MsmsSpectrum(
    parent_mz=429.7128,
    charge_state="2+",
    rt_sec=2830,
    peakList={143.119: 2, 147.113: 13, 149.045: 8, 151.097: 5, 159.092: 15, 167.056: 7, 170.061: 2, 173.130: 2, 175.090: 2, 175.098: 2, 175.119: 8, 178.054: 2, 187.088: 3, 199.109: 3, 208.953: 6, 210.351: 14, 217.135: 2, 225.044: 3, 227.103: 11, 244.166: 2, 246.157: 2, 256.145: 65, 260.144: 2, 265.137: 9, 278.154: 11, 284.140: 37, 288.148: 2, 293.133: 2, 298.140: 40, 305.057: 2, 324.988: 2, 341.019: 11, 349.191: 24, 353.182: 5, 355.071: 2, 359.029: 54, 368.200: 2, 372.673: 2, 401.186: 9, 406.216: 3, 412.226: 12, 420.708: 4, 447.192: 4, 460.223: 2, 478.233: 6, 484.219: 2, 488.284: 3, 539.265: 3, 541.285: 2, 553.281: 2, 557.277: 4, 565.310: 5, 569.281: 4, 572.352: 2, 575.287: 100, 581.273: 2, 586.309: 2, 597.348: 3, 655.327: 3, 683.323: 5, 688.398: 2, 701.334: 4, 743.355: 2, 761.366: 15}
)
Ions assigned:
147.113,y_1 +K
278.154,y_2 +M
349.191,y_3 +A
478.233,y_4 +E
575.287,y_5 +P
288.148,y_5²⁺
761.366,y_6 +W
284.140,b_2 +PW
581.273,b_5 +PEA
260.144,y_2-H2O
460.223,y_4-H2O
557.277,y_5-H2O
743.355,y_6-H2O
372.673,y_6-NH3²⁺
256.145,a_2
553.281,a_5
420.708,p-H2O²⁺
199.109,PE-CO internal
227.103,PE internal
298.140,PEA internal
484.219,WPEA internal
159.092,imm. W
Best candidate: PWPEAMK
Probability correct: 0.99
Other contenders: nothing close
Monoisotopic mass: 857.4106 Da; Bond coverage: 6 of 6; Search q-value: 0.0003; Measured neutral mass: 857.411 Da

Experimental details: The sample was taken from Mus musculus. Experimental condition: material: cerebrospinal fluid. The digest was prepared with trypsin. Peptides were fragmented with HCD and the spectra were recorded on Q Exactive HF.